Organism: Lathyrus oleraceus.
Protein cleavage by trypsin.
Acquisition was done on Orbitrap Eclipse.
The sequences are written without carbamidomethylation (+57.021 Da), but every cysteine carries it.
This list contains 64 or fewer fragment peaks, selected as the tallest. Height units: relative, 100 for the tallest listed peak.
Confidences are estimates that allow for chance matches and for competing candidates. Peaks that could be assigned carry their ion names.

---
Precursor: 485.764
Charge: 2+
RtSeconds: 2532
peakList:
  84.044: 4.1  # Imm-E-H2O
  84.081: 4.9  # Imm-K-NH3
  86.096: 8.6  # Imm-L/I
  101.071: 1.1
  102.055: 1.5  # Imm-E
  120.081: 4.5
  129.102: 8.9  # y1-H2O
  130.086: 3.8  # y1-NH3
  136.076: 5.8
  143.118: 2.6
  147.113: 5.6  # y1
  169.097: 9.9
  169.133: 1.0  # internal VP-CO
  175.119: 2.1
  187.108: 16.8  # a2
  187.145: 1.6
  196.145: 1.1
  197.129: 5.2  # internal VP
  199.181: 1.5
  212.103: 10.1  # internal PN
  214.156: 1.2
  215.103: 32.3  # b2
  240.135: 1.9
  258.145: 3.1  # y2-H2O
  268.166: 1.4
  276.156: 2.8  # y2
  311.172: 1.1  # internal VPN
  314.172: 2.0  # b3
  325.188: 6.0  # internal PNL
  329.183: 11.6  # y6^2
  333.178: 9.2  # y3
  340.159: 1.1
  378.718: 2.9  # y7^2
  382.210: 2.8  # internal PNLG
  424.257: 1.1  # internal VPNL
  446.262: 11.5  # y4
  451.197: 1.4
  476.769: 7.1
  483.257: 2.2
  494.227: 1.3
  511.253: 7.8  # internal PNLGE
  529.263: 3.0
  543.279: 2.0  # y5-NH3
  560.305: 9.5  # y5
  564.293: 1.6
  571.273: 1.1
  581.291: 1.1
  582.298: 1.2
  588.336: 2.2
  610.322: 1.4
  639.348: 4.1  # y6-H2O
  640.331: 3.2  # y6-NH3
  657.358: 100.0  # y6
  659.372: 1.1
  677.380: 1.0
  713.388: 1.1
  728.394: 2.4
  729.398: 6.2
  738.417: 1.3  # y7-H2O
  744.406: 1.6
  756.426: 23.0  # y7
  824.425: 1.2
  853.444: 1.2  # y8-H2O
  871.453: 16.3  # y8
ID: VDVPNLGEK, 0.99
Modified residues: none
Chemical formula: C42H71N11O15
Matched intensity: 81%
Bonds covered: 8 of 8
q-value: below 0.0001
Protein match: Uncharacterized protein (KIW84_052904, A0A9D4WRB0)
Protein positions: 187-195
Protein's organism: Pisum sativum
Order taken from the database: none